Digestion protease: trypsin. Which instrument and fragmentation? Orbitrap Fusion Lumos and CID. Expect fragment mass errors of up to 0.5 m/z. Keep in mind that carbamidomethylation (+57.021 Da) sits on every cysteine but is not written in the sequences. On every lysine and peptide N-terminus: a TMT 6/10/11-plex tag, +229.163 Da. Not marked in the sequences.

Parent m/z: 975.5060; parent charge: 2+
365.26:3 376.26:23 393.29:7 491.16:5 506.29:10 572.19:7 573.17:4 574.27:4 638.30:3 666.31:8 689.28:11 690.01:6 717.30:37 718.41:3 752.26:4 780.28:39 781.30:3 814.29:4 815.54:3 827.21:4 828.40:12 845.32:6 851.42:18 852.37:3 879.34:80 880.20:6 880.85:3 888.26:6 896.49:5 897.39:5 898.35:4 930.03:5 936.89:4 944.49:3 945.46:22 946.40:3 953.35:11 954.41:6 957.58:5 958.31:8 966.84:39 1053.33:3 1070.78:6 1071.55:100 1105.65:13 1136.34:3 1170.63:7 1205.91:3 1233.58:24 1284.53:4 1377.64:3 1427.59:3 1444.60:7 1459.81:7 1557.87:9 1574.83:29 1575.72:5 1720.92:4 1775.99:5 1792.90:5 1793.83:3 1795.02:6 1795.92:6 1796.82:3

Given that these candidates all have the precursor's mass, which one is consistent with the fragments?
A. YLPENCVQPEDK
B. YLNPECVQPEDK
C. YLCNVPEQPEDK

The answer is C.

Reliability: 0.99
Peak identities: y1 +K at 376.26; y2 +D at 491.16; y4 +PE at 717.30; y5 +Q at 845.32; y7 +PE at 1071.55; y8 +V at 1170.63; y9 +N at 1284.53; y10 +C at 1444.60; y11 +L at 1557.87; b1 +Y at 393.29; b2 +L at 506.29; b3 +C at 666.31; b4 +N at 780.28; b5 +V at 879.34; b7 +PE at 1105.65; b8 +Q at 1233.58; b10 +PE at 1459.81; b11 +D at 1574.83; y5-NH3 at 828.40; y6-NH3 at 957.58; y10-NH3 at 1427.59; a1 at 365.26; a3 at 638.30; a4 at 752.26; a5 at 851.42; precursor-H2O++ at 966.84; y4 iso1 at 718.41; b4 iso1 at 781.30; b5 iso1 at 880.20; b11 iso1 at 1575.72